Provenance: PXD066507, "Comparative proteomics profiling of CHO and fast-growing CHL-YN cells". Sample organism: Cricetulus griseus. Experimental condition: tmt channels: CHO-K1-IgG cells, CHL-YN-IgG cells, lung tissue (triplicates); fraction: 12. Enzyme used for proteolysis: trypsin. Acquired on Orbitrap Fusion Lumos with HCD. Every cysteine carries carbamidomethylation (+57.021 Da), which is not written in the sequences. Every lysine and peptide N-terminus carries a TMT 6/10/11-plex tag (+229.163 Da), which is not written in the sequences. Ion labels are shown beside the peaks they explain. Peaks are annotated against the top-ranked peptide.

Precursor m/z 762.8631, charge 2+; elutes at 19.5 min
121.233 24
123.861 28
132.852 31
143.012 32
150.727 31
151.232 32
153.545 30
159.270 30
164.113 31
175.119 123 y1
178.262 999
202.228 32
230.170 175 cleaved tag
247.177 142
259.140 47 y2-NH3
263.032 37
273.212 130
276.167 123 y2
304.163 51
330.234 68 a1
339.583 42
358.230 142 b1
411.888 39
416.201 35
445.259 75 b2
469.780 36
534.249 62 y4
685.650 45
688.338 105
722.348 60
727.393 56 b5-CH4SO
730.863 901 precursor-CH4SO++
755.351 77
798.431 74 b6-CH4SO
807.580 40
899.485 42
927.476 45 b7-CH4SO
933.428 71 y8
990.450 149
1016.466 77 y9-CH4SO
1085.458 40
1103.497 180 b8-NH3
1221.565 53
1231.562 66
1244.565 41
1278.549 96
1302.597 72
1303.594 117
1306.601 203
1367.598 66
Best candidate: QSM[Oxidation]AQAEEETR
How sure: 0.99
PTMs: oxidation on M3
Formula: C57[13C]4H102N17[15N]O25S
Calculated mass: 1523.7089 Da
Bonds covered: 6 of 10
Neutral mass: 1523.712 Da
Residues the ladder does not order: A4-E7